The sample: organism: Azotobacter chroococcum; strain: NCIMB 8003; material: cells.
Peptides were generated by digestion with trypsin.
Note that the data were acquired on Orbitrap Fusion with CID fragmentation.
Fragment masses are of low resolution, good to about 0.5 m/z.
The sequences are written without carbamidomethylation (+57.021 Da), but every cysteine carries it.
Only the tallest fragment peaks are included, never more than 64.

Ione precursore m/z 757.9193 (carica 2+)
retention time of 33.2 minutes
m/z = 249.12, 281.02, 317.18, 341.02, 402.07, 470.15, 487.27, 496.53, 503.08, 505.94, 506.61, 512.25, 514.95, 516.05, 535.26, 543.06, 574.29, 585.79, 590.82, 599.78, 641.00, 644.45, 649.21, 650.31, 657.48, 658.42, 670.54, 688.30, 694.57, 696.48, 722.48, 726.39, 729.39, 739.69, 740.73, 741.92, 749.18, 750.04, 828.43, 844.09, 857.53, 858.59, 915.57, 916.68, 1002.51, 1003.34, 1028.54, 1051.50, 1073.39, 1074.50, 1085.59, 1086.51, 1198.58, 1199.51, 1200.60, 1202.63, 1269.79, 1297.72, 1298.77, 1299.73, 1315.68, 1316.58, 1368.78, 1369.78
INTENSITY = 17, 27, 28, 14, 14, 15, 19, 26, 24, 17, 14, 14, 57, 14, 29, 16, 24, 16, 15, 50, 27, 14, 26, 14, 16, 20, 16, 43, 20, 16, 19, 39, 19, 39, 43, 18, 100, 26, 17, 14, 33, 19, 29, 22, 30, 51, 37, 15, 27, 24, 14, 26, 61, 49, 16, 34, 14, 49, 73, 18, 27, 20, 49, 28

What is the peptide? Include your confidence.
- RLMQEAGGNAGLVAK - 0.99

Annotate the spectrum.
y3+ 317.18, y5+ 487.27, y10+ 857.53, b5+ 658.42, b10+ 1028.54, b10++ 514.95, b11+ 1085.59, b12+ 1198.58, b12++ 599.78, b13+ 1297.72, b14+ 1368.78, b4-NH3+ 512.25, b6+ or y8+ 729.39, prec-H2O++ 749.18, y10+ 13C 858.59, b12+ 13C 1199.51, b14+ 13C 1369.78

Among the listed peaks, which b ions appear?
b5, b10, b11, b12, b13 and b14.

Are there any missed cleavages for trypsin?
1 missed, following R1.

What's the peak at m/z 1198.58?
That peak, m/z 1198.58, is b12+: the first 12 residues (RLMQEAGGNAGL), charge 1+.